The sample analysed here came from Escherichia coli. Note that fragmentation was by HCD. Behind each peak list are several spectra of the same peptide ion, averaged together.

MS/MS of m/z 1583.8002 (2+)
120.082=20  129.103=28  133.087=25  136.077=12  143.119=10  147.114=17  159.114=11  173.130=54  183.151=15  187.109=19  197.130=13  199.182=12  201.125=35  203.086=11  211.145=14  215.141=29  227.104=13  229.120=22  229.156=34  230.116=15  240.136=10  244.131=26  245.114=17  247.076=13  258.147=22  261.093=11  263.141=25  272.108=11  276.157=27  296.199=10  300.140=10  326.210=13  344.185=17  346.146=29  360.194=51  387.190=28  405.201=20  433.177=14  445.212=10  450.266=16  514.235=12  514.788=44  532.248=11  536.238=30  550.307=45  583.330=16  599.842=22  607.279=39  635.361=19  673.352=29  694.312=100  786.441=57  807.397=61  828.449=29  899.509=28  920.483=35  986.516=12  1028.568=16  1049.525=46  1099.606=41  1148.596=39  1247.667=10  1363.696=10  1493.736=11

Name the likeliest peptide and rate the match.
{"SITKDQIIEAVAAM(ox)SVMDVVELISAMEEK": 0.85, "SITKDQIIEAVAAMSVM(ox)DVVELISAMEEK": 0.10}
The fragments leave the site open.

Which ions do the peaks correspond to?
- y(1)-H2O+, 129.103
- y(1)+, 147.114
- internal-SV-CO, 159.114
- a(2)+, 173.130
- internal-SV, 187.109
- internal-IT-H2O, 197.130
- b(2)+, 201.125
- internal-AM, 203.086
- internal-IT, 215.141
- internal-VE, 229.120
- internal-KD, 244.131
- internal-MD, 247.076
- y(2)-H2O+, 258.147
- internal-ME, 261.093
- y(2)+, 276.157
- internal-VMD, 346.146
- y(3)-H2O+, 387.190
- y(3)+, 405.201
- internal-SVMD, 433.177
- internal-VMDV, 445.212
- y(4)+, 536.238
- y(5)+, 607.279
- b(6)+, 673.352
- y(6)+, 694.312
- b(7)+, 786.441
- y(7)+, 807.397
- b(16)-H2O++, 828.449
- y(8)+, 920.483
- b(9)+, 1028.568
- y(9)+, 1049.525
- b(10)+, 1099.606
- y(10)+, 1148.596
- y(11)+, 1247.667
- y(13)+, 1493.736

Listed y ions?
y1, y2, y3, y4, y5, y6, y7, y8, y9, y10, y11 and y13.

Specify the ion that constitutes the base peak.
The ion y(6)+ accounts for m/z 694.312: the last 6 residues (SAMEEK), charge 1+.

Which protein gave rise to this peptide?
Large ribosomal subunit protein bL12 (rplL, P0A7K2), residues 2 to 30.

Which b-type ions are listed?
b2, b6, b7, b9 and b10.